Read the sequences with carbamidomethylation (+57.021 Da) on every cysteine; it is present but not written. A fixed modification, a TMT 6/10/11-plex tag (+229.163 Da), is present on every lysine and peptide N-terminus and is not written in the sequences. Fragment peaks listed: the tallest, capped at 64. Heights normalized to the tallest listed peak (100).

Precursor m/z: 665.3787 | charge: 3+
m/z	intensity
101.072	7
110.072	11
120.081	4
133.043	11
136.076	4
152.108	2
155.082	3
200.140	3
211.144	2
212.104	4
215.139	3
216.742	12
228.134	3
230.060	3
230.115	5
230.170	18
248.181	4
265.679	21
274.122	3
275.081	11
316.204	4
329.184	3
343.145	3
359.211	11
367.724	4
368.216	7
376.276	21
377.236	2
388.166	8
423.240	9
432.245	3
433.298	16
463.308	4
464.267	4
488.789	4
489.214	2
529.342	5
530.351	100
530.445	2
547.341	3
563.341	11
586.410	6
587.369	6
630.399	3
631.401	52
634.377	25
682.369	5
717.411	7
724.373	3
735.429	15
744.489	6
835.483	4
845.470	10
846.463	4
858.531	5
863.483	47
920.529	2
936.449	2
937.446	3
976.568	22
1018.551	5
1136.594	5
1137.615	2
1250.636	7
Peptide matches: {"FSVATQICNITPGK": "very high, 99%"}
Formula: C83[13C]8H150N20[15N]2O25S
Monoisotopic mass: 1993.1072 Da
Matched intensity: 79%
Bonds covered: 13 of 13
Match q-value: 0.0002
Residues whose order the peaks leave open: none
Peak labels: 376.276 -> y1 +K, 433.298 -> y2 +G, 530.351 -> y3 +P, 265.679 -> y3^2, 631.401 -> y4 +T, 316.204 -> y4^2, 744.489 -> y5 +I, 858.531 -> y6 +N, 1018.551 -> y7 +C, 377.236 -> b1 +F, 464.267 -> b2 +S, 563.341 -> b3 +V, 634.377 -> b4 +A, 735.429 -> b5 +T, 863.483 -> b6 +Q, 976.568 -> b7 +I, 1136.594 -> b8 +C, 1250.636 -> b9 +N, 717.411 -> b5-H2O, 845.470 -> b6-H2O, 846.463 -> b6-NH3, 835.483 -> a6, 155.082 -> internal-PG, 200.140 -> internal-NI-CO, 212.104 -> internal-TQ-H2O, 215.139 -> internal-IT, 228.134 -> internal-NI, 230.115 -> internal-TQ, 274.122 -> internal-IC, 275.081 -> internal-CN, 329.184 -> internal-NIT, 388.166 -> internal-ICN, 489.214 -> internal-CNIT, 101.072 -> immonium Q, 120.081 -> immonium F, 133.043 -> immonium C(cam), 230.170 -> intact tag

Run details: The sample is from Rattus norvegicus. Conditions of this sample: material: adenohypophysis; multiplexed conditions: negative control and GnRH (gonadorelin) treated. Enzymatic digestion was performed using trypsin. Fragmentation was carried out by HCD, with Q Exactive HF as the instrument.